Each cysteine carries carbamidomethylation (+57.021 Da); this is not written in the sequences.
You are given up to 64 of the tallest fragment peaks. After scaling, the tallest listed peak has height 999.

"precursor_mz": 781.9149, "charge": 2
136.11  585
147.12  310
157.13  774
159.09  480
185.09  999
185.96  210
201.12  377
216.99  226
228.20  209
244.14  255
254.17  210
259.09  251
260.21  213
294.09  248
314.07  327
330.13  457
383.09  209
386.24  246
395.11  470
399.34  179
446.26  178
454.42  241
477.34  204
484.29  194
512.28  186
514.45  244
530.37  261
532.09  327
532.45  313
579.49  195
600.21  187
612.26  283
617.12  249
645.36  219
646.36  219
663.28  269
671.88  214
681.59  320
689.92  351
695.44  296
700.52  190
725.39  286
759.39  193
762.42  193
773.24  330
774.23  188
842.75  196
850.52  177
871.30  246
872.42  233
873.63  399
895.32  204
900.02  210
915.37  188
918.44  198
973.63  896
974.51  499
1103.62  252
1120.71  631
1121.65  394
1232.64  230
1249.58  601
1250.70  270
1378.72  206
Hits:
1. LAEEFTNLLHTFK (near certain, 99%)
Mods: none
Elemental formula: C73H111N17O21
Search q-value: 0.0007
Ions assigned: 147.12 y1 | 157.13 a2 | 185.09 b2 | 294.09 y2 | 314.07 b3 | 395.11 y3 | 532.09 y4 | 645.36 y5 | 663.28 a6 | 689.92 y11 2+ | 725.39 y12 2+ | 773.24 parent-H2O 2+ | 918.44 b8 | 973.63 y8 | 974.51 y8 M+1 | 1103.62 y9-NH3 | 1120.71 y9 | 1121.65 y9 M+1 | 1232.64 y10-NH3 | 1249.58 y10 | 1250.70 y10 M+1 | 1378.72 y11

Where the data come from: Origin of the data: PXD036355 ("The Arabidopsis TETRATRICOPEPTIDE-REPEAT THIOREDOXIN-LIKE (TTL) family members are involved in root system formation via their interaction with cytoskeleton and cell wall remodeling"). Derived from Arabidopsis thaliana. The sample: material: seedlings (2-week-old); extract: anti-GFP immunoprecipitate. Proteins were proteolysed with trypsin. Instrument = Orbitrap Fusion. Fragments were measured at unit resolution, so match them within 0.5 m/z.